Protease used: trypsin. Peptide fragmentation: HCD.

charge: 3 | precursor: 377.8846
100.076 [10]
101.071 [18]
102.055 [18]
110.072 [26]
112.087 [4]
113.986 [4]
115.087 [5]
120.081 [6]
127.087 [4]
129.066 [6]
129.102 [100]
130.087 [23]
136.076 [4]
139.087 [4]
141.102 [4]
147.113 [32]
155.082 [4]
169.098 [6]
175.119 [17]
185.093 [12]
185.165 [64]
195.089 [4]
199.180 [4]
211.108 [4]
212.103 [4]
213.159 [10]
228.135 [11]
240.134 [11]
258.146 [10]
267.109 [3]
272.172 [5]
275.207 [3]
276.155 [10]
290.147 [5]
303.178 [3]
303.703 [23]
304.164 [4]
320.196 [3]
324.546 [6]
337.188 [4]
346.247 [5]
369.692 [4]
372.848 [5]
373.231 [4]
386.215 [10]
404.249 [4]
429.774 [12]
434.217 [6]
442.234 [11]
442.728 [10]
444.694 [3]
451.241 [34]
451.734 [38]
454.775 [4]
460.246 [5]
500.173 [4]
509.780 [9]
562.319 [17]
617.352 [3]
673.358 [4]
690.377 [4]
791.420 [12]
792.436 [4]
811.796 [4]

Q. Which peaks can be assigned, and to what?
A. 147.11 y1+ +K; 276.16 y2+ +E; 404.25 y3+ +K; 562.32 y5+ +GT; 690.38 y6+ +Q; 791.42 y7+ +T; 460.25 y8++ +Q; 509.78 y9++ +V; 213.16 b2+ +LV; 129.10 y1-H2O+; 130.09 y1-NH3+; 258.15 y2-H2O+; 673.36 y6-NH3+; 451.24 y8-H2O++; 451.73 y8-NH3++; 185.17 a2+; 101.07 imm(Q); 102.06 imm(E)

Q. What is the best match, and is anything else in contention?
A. LVQTQGTKEK (secure)